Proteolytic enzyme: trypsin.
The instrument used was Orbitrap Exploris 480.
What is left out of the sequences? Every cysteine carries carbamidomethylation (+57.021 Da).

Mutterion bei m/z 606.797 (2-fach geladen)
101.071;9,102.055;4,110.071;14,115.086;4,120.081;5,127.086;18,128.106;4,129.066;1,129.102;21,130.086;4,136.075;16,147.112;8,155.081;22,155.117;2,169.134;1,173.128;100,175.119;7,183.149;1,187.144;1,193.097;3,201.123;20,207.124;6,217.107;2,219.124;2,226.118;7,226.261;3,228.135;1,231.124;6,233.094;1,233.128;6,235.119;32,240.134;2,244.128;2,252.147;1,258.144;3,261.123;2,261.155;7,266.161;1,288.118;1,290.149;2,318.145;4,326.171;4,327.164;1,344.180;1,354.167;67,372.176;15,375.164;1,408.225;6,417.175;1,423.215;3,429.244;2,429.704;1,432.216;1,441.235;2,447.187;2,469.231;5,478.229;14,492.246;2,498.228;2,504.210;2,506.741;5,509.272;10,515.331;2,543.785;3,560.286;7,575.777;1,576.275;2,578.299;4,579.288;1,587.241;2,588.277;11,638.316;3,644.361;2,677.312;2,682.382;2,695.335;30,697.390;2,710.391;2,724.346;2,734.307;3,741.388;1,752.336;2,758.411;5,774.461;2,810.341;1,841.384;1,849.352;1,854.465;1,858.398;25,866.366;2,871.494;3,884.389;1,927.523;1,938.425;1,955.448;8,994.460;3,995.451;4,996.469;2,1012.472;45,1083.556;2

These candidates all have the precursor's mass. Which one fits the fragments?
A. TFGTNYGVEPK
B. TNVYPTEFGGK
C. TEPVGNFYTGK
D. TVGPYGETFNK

D. How many b and y ions does each candidate match? 1 for A, 5 for B, 1 for C and 14 for D.

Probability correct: 0.99
Labelled peaks: {"imm E": 102.055, "imm F": 120.081, "int GP-CO": 127.086, "y1-H2O": 129.102, "y1-NH3": 130.086, "imm Y": 136.075, "y1": 147.112, "int GP": 155.081, "a2": 173.128, "b2": 201.123, "int PY-CO": 233.128, "b3-H2O": 240.134, "y2-NH3": 244.128, "b3": 258.144, "int PY": 261.123, "y2": 261.155, "int GET": 288.118, "int GPY": 318.145, "int GPYG": 375.164, "y3": 408.225, "y7 2+": 429.704, "int PYGE": 447.187, "y8 2+": 478.229, "y4-NH3": 492.246, "y9-NH3 2+": 498.228, "y9 2+": 506.741, "y4": 509.272, "y5": 638.316, "y6": 695.335, "y7": 858.398, "y8-NH3": 938.425, "y8": 955.448, "y9-H2O": 994.460, "y9-NH3": 995.451, "y9": 1012.472}